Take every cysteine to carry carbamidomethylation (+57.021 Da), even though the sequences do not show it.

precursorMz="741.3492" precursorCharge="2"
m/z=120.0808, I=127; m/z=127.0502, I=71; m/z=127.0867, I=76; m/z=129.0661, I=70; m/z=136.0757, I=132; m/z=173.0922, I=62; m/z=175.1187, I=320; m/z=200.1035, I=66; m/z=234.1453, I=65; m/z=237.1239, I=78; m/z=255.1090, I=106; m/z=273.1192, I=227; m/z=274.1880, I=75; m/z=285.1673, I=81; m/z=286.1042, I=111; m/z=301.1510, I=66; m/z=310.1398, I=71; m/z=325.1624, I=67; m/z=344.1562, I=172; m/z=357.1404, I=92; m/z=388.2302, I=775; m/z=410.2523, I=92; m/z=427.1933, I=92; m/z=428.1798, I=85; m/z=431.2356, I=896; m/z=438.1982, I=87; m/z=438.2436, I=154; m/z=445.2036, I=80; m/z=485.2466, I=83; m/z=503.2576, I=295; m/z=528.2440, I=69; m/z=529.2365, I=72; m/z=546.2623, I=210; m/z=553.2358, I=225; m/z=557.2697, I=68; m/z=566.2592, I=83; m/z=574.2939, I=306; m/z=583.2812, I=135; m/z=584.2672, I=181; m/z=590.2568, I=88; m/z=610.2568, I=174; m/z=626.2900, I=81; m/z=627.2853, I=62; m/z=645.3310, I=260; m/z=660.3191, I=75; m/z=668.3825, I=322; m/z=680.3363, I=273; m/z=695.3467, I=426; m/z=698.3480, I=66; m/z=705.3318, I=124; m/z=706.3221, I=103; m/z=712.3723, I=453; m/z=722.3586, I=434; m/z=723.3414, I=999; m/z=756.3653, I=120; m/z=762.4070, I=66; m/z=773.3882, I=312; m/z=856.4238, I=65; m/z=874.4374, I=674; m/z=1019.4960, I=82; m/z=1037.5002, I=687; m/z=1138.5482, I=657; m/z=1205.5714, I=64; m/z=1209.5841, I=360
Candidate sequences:
  GSQATYTQAAN[Deamidated]NVR (probable)
Mods: deamidation on N11; Molecular formula: C60H96N20O24; Theoretical neutral mass: 1480.6906 Da; Matched intensity: 49%; Cleavages seen: 11 of 13; From protein: Inactive pancreatic lipase-related protein 1 (PNLIPRP1, P54315); Protein positions: 128-141; Order taken from the database: G1-Q3
Matched peaks: 127.0502 is b2-H2O+, 136.0757 is imm Y, 173.0922 is internal AT, 175.1187 is y1+, 200.1035 is internal QA, 255.1090 is b3-H2O+, 273.1192 is b3+, 274.1880 is y2+, 301.1510 is internal QAT, 344.1562 is b4+, 388.2302 is y3+, 427.1933 is b5-H2O+, 428.1798 is b5-NH3+, 445.2036 is b5+, 485.2466 is y4-H2O+, 503.2576 is y4+, 557.2697 is y5-NH3+, 574.2939 is y5+, 590.2568 is b6-H2O+, 645.3310 is y6+, 660.3191 is y12-H2O++, 756.3653 is y7-NH3+, 773.3882 is y7+, 856.4238 is y8-H2O+, 874.4374 is y8+, 1019.4960 is y9-H2O+, 1037.5002 is y9+, 1138.5482 is y10+, 1209.5841 is y11+

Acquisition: Species: Homo sapiens. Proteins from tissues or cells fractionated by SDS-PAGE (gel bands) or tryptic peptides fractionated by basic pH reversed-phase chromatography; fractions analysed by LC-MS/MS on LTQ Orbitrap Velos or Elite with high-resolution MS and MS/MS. Recorded for this sample: clinical group: histologically normal; time: adult; material: pancreas; extract: basic reversed-phase peptide fractionation; method: basic reversed-phase fractionation, LTQ Orbitrap Elite; fraction: 12. Digested with trypsin. Fragmentation mode: HCD.